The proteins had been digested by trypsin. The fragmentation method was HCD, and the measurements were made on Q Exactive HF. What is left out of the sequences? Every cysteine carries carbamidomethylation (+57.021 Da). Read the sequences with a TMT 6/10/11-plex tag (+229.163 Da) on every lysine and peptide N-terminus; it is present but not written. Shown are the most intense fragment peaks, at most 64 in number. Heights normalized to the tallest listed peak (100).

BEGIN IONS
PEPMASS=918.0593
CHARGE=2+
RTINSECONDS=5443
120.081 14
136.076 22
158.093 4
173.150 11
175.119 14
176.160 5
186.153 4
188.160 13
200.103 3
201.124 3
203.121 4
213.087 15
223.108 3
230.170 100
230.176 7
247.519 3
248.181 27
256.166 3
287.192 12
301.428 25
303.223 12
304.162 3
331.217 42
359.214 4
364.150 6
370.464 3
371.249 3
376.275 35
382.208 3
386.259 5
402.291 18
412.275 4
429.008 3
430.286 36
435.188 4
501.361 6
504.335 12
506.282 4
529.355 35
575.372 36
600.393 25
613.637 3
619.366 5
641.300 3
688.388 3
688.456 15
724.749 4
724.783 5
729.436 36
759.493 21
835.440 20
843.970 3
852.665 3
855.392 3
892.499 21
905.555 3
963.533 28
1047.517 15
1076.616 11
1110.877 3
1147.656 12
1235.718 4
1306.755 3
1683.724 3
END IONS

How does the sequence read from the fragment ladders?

Since the precursor at m/z 918.0593 has charge 2+, its neutral mass is 1834.104 Da.

The y series is read from the C-terminus and starts from water plus a proton (19.018):
y1 376.275: +357.257 = K(+229.16)
y2 504.335: +128.060 = Q
y3 575.372: +71.037 = A
y4 688.456: +113.084 = L/I
y5 759.493: +71.037 = A
y ion 1235.718: +476.225 = a gap (residues unknown)
y ion 1306.755: +71.037 = A
Subtract the last y ion from the whole peptide (MH+): 528.36 = a gap (residues unknown)

b ions, from the N-terminus, starting at a proton (1.007):
b1 331.217: +330.210 = T with the terminal +229.16
b2 430.286: +99.069 = V
b3 529.355: +99.069 = V
b4 600.393: +71.038 = A
b5 729.436: +129.043 = E
b6 892.499: +163.063 = Y
b7 963.533: +71.034 = A
b8 1076.616: +113.083 = L/I
b9 1147.656: +71.040 = A

So the match is TVVAEYAIALAQK, and its mass works out to 1834.097 Da. Caveat: nothing in these steps tells L from I.

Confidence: 99%
Fragment annotation:
cleaved tag	230.17
b1	331.22
b2	430.29
b5	729.44
y3	575.37
b3	529.36
y1	376.28
b7	963.53
b4	600.39
immonium Y	136.08
b6	892.50
y5	759.49
a2	402.29
y4	688.46
y2	504.34
b9	1147.66
a1	303.22
b8	1076.62
a3	501.36
internal AEY	364.15
b2-18	412.28
internal AEYA	435.19
y9	1235.72
y10	1306.76
internal AIA	256.17
internal AQ	200.10